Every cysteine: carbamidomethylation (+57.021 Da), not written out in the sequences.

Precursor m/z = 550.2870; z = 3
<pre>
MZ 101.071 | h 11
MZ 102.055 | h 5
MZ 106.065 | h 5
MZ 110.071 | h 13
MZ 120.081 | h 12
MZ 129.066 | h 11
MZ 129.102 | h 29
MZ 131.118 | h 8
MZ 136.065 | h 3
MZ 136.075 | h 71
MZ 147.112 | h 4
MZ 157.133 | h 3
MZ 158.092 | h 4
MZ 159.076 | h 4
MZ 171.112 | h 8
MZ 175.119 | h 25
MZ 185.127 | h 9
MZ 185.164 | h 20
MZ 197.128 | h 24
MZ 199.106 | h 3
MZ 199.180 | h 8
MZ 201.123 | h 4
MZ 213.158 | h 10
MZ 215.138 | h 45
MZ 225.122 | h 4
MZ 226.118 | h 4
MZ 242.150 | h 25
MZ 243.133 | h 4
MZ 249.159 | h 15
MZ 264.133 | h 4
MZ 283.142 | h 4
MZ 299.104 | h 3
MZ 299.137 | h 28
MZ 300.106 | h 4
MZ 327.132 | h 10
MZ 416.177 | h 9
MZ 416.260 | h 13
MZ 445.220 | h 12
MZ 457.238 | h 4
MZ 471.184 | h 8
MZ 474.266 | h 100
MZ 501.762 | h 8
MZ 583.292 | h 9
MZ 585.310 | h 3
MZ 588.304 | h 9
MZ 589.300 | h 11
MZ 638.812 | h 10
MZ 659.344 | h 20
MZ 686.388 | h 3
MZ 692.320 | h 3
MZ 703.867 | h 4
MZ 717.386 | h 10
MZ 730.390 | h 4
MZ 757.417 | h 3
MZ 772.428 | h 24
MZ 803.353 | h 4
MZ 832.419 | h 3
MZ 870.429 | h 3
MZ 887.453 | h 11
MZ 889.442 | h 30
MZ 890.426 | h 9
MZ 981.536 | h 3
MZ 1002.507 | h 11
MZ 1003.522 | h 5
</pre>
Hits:
#1 EIIQYIGDKDPTTR, probability 0.99
Modified residues: none
Chemical formula: C72H117N19O25
Calculated monoisotopic mass: 1647.8468 Da
Precursor error: -4.6 ppm
Observed mass: 1647.839 Da
Residues the ladder does not order: E1-I2, I3-Q4, P11-T13
Assigned peaks:
<pre>
MZ 101.071 | h 11 | annotation imm. Q
MZ 102.055 | h 5 | annotation a_1
MZ 106.065 | h 5 | annotation unassigned
MZ 110.071 | h 13 | annotation unassigned
MZ 120.081 | h 12 | annotation unassigned
MZ 129.066 | h 11 | annotation unassigned
MZ 129.102 | h 29 | annotation unassigned
MZ 131.118 | h 8 | annotation unassigned
MZ 136.065 | h 3 | annotation unassigned
MZ 136.075 | h 71 | annotation imm. Y
MZ 147.112 | h 4 | annotation unassigned
MZ 157.133 | h 3 | annotation unassigned
MZ 158.092 | h 4 | annotation y_1-NH3
MZ 159.076 | h 4 | annotation unassigned
MZ 171.112 | h 8 | annotation internal-IG
MZ 175.119 | h 25 | annotation y_1
MZ 185.127 | h 9 | annotation unassigned
MZ 185.164 | h 20 | annotation unassigned
MZ 197.128 | h 24 | annotation unassigned
MZ 199.106 | h 3 | annotation internal-PT
MZ 199.180 | h 8 | annotation unassigned
MZ 201.123 | h 4 | annotation unassigned
MZ 213.158 | h 10 | annotation unassigned
MZ 215.138 | h 45 | annotation a_2
MZ 225.122 | h 4 | annotation b_2-H2O
MZ 226.118 | h 4 | annotation unassigned
MZ 242.150 | h 25 | annotation internal-IQ
MZ 243.133 | h 4 | annotation b_2
MZ 249.159 | h 15 | annotation unassigned
MZ 264.133 | h 4 | annotation unassigned
MZ 283.142 | h 4 | annotation unassigned
MZ 299.104 | h 3 | annotation unassigned
MZ 299.137 | h 28 | annotation unassigned
MZ 300.106 | h 4 | annotation unassigned
MZ 327.132 | h 10 | annotation unassigned
MZ 416.177 | h 9 | annotation internal-GDKD
MZ 416.260 | h 13 | annotation unassigned
MZ 445.220 | h 12 | annotation y_8++
MZ 457.238 | h 4 | annotation y_4-NH3
MZ 471.184 | h 8 | annotation unassigned
MZ 474.266 | h 100 | annotation y_4
MZ 501.762 | h 8 | annotation y_9++
MZ 583.292 | h 9 | annotation y_10++
MZ 585.310 | h 3 | annotation unassigned
MZ 588.304 | h 9 | annotation b_10++
MZ 589.300 | h 11 | annotation y_5
MZ 638.812 | h 10 | annotation y_11-NH3++
MZ 659.344 | h 20 | annotation unassigned
MZ 686.388 | h 3 | annotation unassigned
MZ 692.320 | h 3 | annotation unassigned
MZ 703.867 | h 4 | annotation y_12++
MZ 717.386 | h 10 | annotation y_6
MZ 730.390 | h 4 | annotation unassigned
MZ 757.417 | h 3 | annotation unassigned
MZ 772.428 | h 24 | annotation unassigned
MZ 803.353 | h 4 | annotation unassigned
MZ 832.419 | h 3 | annotation y_7
MZ 870.429 | h 3 | annotation unassigned
MZ 887.453 | h 11 | annotation unassigned
MZ 889.442 | h 30 | annotation y_8
MZ 890.426 | h 9 | annotation unassigned
MZ 981.536 | h 3 | annotation unassigned
MZ 1002.507 | h 11 | annotation y_9
MZ 1003.522 | h 5 | annotation unassigned
</pre>

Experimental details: The proteins underwent trypsin digestion. These spectra were measured on Q Exactive.